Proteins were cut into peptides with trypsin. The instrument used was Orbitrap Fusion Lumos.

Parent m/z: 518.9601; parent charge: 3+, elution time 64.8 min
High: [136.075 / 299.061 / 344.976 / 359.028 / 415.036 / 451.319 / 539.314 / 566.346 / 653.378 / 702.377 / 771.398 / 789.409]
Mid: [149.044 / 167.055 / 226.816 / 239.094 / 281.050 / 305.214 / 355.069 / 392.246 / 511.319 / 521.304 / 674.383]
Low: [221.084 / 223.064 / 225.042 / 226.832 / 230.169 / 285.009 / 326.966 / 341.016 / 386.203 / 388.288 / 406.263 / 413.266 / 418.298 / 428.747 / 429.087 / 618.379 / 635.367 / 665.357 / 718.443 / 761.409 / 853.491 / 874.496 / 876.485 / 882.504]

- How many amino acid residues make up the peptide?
  Residues: 8.

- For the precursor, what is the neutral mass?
  It comes to 1553.858 Da, via (m/z − 1.00728) × 3.

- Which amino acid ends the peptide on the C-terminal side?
  That is lysine (K).

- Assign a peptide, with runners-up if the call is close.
  [TMTpro]-SFYSLSDK[TMTpro] (high, 99%)

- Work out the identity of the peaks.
  imm. Y at 136.075, tag ion at 305.214, b1 at 392.246, y1 at 451.319, a2 at 511.319, b2-H2O at 521.304, b2 at 539.314, y2 at 566.346, y3-H2O at 635.367, y3 at 653.378, a3 at 674.383, b3 at 702.377, a4 at 761.409, b4-H2O at 771.398, b4 at 789.409, y5 at 853.491

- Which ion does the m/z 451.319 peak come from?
  The peak at m/z 451.319 belongs to y1, i.e. the last residue (K), charge 1+.